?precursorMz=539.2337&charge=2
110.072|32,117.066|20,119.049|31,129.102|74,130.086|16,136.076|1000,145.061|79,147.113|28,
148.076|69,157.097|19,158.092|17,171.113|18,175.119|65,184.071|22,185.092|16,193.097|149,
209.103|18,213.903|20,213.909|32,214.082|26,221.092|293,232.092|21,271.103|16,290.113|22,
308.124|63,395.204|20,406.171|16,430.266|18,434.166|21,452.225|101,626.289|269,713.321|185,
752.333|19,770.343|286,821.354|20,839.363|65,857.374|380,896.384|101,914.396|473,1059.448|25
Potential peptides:
* YGSGSSSGGYR: firm, 99%
Modified residues: none | Peptide ends: one end was not made by the enzyme
Matched peaks: imm Y (136.076); y10 (914.396); y9 (857.374); b2 (221.092); y8 (770.343); y6 (626.289); y7 (713.321); a2 (193.097); y4 (452.225); y10-H2O (896.384); int GS (145.061); y1 (175.119); y9-H2O (839.363); b3 (308.124); int SGS-H2O (214.082); b3-H2O (290.113); int SGS (232.092); b5-H2O (434.166); y3 (395.204); int GS-CO (117.066); y8-H2O (752.333); y1-NH3 (158.092)

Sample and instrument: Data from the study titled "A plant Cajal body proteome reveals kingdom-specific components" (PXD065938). The specimen is from Nicotiana benthamiana. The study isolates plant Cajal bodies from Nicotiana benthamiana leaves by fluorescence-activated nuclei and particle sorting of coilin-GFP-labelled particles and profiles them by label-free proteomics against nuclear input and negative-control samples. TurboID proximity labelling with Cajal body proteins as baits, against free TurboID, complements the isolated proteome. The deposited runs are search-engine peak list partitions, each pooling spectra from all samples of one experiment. The sample: material: leaf; extract: streptavidin-enriched biotinylated proteins; treatment: biotin labelling; method: Q Exactive HF, top7; pooled peak list. Proteolytic enzyme: trypsin. Fragment m/z values are singly charged equivalents where a charge could be assigned, and as recorded otherwise.